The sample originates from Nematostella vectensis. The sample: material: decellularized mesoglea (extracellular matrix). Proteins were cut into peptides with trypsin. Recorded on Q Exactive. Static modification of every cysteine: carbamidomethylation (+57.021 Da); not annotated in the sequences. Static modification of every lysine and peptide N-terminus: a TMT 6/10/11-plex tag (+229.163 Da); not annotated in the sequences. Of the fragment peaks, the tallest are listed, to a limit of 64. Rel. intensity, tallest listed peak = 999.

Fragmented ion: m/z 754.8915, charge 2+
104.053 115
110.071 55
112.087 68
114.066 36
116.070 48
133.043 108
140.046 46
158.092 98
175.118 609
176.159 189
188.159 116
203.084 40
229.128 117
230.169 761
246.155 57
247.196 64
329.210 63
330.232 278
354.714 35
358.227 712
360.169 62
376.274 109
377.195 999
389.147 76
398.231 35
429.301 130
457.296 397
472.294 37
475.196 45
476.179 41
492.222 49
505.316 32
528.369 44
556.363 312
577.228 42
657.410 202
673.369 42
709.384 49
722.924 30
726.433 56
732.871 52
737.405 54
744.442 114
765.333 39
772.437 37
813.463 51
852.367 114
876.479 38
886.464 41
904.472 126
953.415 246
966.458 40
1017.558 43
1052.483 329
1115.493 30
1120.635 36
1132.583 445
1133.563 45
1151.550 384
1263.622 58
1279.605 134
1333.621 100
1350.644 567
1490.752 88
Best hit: QVVTSCLDMAR, probability 0.99
Mods: only the fixed ones
Precursor error: -0.3 ppm
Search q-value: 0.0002
Protein match: Uncharacterized protein (NEMVEDRAFT_v1g208719, A7S971)
Location: 52-62
Observed mass: 1507.768 Da
Residues the ladder does not order: none
Annotated peaks:
ion	m/z
y1	175.118
y2	246.155
y3	377.195
y4	492.222
y6	765.333
y7	852.367
y8	953.415
y9	1052.483
y10	1151.550
b1	358.227
b2	457.296
b3	556.363
b4	657.410
b5	744.442
b6	904.472
b7	1017.558
b8	1132.583
b9	1263.622
y1-NH3	158.092
y2-NH3	229.128
y3-NH3	360.169
y4-NH3	475.196
b5-H2O	726.433
b6-H2O	886.464
a1	330.232
a2	429.301
a3	528.369
a6	876.479
MA internal	203.084
CLD internal	389.147
SCLD internal	476.179
imm M	104.053
imm R-NH3	112.087
imm C(cam)	133.043
tag ion	230.169